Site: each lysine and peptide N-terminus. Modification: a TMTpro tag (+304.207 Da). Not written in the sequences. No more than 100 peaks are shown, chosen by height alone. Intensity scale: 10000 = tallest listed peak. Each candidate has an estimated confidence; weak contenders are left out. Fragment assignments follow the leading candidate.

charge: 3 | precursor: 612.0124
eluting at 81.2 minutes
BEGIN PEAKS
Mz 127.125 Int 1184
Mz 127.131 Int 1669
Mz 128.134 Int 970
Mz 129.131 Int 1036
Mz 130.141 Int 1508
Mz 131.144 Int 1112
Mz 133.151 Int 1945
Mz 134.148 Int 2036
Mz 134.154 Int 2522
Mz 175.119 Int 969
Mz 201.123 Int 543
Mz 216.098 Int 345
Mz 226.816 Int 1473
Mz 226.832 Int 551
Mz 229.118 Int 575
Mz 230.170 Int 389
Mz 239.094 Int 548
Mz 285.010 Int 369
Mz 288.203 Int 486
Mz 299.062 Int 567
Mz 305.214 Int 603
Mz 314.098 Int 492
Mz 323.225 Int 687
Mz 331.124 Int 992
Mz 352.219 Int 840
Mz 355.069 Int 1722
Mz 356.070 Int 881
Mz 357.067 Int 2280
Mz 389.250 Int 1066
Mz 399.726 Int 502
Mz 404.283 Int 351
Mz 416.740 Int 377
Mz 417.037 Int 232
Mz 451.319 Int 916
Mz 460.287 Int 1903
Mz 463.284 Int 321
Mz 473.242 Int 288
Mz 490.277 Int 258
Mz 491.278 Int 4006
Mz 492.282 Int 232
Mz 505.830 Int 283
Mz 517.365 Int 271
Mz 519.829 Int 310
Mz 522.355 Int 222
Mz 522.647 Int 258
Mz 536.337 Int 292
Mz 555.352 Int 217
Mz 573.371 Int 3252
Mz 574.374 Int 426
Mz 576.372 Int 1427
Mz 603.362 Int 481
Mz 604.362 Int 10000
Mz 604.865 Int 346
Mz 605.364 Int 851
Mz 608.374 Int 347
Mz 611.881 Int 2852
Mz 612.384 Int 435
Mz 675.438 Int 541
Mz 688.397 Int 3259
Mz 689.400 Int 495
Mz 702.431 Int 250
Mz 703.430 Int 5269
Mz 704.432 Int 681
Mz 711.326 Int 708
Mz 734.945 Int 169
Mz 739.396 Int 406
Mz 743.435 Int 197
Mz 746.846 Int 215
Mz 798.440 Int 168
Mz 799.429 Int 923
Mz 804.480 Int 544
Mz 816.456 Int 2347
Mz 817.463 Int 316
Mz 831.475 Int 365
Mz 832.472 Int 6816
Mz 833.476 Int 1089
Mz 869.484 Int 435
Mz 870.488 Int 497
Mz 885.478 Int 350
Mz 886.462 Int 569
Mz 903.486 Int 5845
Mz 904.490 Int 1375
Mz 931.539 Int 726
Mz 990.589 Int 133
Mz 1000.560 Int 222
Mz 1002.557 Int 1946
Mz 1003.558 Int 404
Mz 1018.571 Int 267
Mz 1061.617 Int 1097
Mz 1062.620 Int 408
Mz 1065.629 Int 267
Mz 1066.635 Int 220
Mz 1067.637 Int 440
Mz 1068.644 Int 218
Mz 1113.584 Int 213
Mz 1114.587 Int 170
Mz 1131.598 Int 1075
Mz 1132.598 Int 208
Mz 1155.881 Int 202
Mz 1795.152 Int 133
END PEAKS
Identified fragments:
b3: 604.362
b5: 832.472
y8: 903.486
b4: 703.430
b2: 491.278
y6: 688.397
y5: 573.371
tag reporter: 134.154
y7: 816.456
tag reporter: 134.148
y9: 1002.557
tag reporter: 133.151
y4: 460.287
tag reporter: 127.131
tag reporter: 130.141
a3: 576.372
y8 M+1: 904.490
tag reporter: 127.125
tag reporter: 131.144
b5 M+1: 833.476
y10: 1131.598
y3: 389.250
tag reporter: 129.131
SQD internal: 331.124
tag reporter: 128.134
y1: 175.119
y7-NH3: 799.429
b3 M+1: 605.364
b6: 931.539
b4 M+1: 704.432
tag ion: 305.214
VE internal: 229.118
y8-NH3: 886.462
a5: 804.480
VE-CO internal: 201.123
a4: 675.438
y7-H2O^2: 399.726
y6 M+1: 689.400
y2: 288.203
y5 M+1: 574.374
y9 M+1: 1003.558
y8-H2O: 885.478
SQ internal: 216.098
a2: 463.284
y7 M+1: 817.463
b7: 1018.571
b2 M+1: 492.282
b7-H2O: 1000.560
y10-H2O: 1113.584
y10 M+1: 1132.598
y10-H2O M+1: 1114.587
y7-H2O: 798.440
Potential peptides:
1. GELVEVSQDLATIR (confidence 99%)
Mods: only the fixed ones; Molecular formula: C73[13C]7H137N19[15N]2O27; Intensity explained: 75%; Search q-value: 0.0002; Stretches of unproven order: G1-E2

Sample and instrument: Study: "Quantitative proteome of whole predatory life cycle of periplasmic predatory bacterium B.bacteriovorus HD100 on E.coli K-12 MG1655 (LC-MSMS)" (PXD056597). Organism: Bdellovibrio bacteriovorus HD100. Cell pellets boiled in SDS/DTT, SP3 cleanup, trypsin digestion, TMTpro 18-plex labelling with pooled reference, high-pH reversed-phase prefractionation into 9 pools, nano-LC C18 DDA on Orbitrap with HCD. Experimental condition: strain: HD100 and K-12 MG1655; material: cell pellet; genotype: wild type; medium: Ca/HEPES buffer. The peptides result from digestion with trypsin. Data acquired on Orbitrap Fusion Lumos.